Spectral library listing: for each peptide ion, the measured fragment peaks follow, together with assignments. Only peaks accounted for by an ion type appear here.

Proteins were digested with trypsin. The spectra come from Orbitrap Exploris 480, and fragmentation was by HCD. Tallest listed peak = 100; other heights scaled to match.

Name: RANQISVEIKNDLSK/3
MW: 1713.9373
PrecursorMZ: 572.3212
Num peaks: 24
101.071 14 immonium Q
102.055 16 immonium E
129.102 100 y1-H2O
130.086 23 y1-NH3
147.113 46 y1
173.129 38 int(IS-CO)
201.123 18 int(IS)
234.145 15 y2
326.680 15 b6-H2O 2+
335.685 15 b6 2+
470.247 42 b4
555.335 21 a5
576.301 18 y5
583.333 18 b5
652.354 15 b6-H2O
670.363 24 b6
684.864 18 b12 2+
685.372 19 b12 2+ iso1
704.393 23 y6
769.432 21 b7
898.474 45 b8
946.516 27 y8
1011.563 15 b9
1132.621 15 y10
Certainty: secure

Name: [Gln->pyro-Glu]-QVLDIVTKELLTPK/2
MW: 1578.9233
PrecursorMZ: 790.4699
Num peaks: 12
102.055 23 immonium E
129.103 49 y1-H2O
147.113 28 y1
244.165 100 y2
345.214 37 y3
439.219 51 b4
552.303 24 b5
571.372 21 y5
651.366 20 b6
929.582 25 y8
930.583 26 y8 iso1
1028.631 26 y9
Certainty: secure

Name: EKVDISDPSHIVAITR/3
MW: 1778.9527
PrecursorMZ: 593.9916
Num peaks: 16
110.071 62 immonium H
175.119 27 y1
201.123 29 int(IS)
240.134 98 b2-H2O
357.214 27 b3
405.253 37 y7 2+
460.288 32 y4
497.296 100 y9 2+
559.357 91 y5
587.988 21 precursor-H2O 3+
588.321 33 precursor-NH3 3+
598.325 46 y11 2+
654.866 29 y12 2+
672.442 57 y6
712.384 87 y13 2+
993.585 44 y9
Certainty: secure

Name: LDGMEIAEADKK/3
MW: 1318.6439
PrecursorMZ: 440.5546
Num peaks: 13
102.055 19 immonium E
104.053 57 immonium M
129.102 100 y1-H2O
130.086 22 y1-NH3
147.113 59 y1
275.208 31 y2
433.138 22 int(DGME)
461.272 19 y4
590.315 26 y5
603.792 42 y11 2+
661.352 64 y6
774.436 31 y7
903.477 29 y8
Certainty: secure